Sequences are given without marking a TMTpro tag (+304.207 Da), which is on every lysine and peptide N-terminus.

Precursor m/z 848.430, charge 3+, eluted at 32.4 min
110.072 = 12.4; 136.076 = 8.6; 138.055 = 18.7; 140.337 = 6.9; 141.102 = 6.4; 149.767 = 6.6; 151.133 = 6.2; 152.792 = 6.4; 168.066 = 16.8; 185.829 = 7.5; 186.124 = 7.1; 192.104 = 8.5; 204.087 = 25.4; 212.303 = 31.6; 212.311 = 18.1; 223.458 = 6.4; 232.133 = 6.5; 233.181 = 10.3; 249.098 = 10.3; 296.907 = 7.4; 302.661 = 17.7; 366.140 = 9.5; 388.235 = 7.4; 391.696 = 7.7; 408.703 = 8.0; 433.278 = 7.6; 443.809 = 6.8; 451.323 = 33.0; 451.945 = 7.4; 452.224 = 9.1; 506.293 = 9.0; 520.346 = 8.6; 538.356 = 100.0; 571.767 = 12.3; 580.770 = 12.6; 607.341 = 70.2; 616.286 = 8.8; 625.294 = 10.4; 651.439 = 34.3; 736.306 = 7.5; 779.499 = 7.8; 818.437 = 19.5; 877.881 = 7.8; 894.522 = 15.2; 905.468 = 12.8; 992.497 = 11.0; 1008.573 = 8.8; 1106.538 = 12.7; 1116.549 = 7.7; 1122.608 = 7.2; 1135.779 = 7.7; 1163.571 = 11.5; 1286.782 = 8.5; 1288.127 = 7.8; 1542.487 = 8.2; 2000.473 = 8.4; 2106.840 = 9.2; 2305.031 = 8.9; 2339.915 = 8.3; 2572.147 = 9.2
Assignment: NSTPNSSGGGGGGSGGNDQLSK (prob. 0.99)
Mods: only the fixed ones; Calculated monoisotopic mass: 2542.2505 Da; Matched intensity: 44%; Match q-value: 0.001; Protein match: RNA-binding motif, single-stranded-interacting protein 2 (Rbms2, Q8VC70); Residues whose order the peaks leave open: N1-S2, P4-N5, G11-S14
Explained peaks: 451.323 y1 | 506.293 b2 | 520.346 y2-H2O | 538.356 y2 | 607.341 b3 | 651.439 y3 | 779.499 y4 | 818.437 b5 | 894.522 y5 | 905.468 b6 | 992.497 b7 | 1008.573 y6 | 1106.538 b9 | 1122.608 y8 | 1163.571 b10

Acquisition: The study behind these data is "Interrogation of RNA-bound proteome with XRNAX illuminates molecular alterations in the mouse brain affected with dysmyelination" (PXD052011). Source organism: Mus musculus. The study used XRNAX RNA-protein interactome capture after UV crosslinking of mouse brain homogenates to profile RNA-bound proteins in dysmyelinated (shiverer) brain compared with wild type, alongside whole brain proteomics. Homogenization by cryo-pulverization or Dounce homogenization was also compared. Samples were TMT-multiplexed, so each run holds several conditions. Sample conditions: material: whole brain. Protease: trypsin. Instrument: Q Exactive HF-X (fragmentation by HCD).